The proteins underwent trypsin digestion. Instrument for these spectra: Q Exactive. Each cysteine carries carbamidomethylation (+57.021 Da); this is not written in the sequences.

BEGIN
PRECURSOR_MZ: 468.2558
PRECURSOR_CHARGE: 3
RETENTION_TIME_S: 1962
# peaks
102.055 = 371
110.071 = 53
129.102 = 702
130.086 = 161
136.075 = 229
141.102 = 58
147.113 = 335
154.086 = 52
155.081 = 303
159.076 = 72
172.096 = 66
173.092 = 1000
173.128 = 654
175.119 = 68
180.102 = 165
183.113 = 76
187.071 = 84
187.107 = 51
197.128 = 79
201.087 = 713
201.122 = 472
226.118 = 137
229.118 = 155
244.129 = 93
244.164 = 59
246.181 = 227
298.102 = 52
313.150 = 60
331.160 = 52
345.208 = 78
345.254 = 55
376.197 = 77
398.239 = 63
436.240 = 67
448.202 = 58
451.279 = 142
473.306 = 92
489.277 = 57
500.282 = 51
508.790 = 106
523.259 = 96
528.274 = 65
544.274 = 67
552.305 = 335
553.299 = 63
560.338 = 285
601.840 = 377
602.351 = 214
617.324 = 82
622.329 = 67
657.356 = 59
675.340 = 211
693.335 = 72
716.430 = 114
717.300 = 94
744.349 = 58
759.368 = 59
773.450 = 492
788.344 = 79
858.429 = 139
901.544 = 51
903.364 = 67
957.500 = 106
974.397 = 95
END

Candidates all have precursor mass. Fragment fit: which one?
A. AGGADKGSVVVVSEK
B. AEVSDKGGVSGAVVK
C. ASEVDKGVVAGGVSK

Option B, AEVSDKGGVSGAVVK. Matched b and y ions stand at 1 for A, 14 for B and 7 for C.

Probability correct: 99%
Fragment annotation:
- E immonium, 102.055
- y1-H2O, 129.102
- y1-NH3, 130.086
- y1, 147.113
- a2, 173.092
- y3++, 173.128
- VS internal, 187.107
- b2, 201.087
- EV-CO internal, 201.122
- EV internal, 229.118
- DK internal, 244.129
- y2, 246.181
- SDK-H2O internal, 313.150
- SDK internal, 331.160
- y10++, 451.279
- y5, 473.306
- y11-NH3++, 500.282
- y11++, 508.790
- y12++, 552.305
- y6, 560.338
- y13++, 601.840
- y14-H2O++, 657.356
- y8, 716.430
- b8, 744.349
- y9, 773.450
- y10, 901.544